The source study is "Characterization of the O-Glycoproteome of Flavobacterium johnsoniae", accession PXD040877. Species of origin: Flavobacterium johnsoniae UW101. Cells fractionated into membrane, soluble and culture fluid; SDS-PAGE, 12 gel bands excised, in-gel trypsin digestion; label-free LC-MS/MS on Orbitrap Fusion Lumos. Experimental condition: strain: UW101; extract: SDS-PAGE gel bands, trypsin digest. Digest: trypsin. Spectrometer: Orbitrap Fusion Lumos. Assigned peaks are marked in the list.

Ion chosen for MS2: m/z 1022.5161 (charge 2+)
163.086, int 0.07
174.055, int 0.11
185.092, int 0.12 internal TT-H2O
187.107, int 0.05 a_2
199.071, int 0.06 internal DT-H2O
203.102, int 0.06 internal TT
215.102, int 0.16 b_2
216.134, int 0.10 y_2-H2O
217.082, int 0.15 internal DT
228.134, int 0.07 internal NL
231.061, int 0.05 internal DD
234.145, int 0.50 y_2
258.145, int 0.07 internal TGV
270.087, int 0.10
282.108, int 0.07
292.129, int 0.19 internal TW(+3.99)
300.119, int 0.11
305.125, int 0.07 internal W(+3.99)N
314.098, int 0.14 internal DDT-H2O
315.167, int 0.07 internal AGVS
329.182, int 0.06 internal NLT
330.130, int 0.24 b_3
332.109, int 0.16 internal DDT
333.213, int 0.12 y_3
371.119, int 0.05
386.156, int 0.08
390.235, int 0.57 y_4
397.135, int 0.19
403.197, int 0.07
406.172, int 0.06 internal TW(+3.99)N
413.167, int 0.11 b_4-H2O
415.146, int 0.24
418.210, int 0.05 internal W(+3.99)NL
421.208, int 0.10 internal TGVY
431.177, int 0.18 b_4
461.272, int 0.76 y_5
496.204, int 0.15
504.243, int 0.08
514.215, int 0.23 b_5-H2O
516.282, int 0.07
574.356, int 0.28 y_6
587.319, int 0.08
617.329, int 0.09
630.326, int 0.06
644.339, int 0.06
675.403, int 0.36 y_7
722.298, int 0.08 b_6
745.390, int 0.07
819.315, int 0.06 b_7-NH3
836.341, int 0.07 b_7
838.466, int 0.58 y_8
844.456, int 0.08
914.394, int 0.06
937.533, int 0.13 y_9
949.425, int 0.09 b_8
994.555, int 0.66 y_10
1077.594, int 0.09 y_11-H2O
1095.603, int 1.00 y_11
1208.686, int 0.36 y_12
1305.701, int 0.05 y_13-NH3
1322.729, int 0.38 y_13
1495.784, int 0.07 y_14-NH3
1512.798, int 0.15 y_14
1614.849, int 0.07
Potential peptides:
1. VDDTTW(+3.99)NLTGVYTIAGVSK (fairly high, 90%)
Elemental formula: C90H142N22O32 | Bond coverage: 16 of 18 | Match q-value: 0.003 | Order not fixed by the main ion series: V1-D2, S18-K19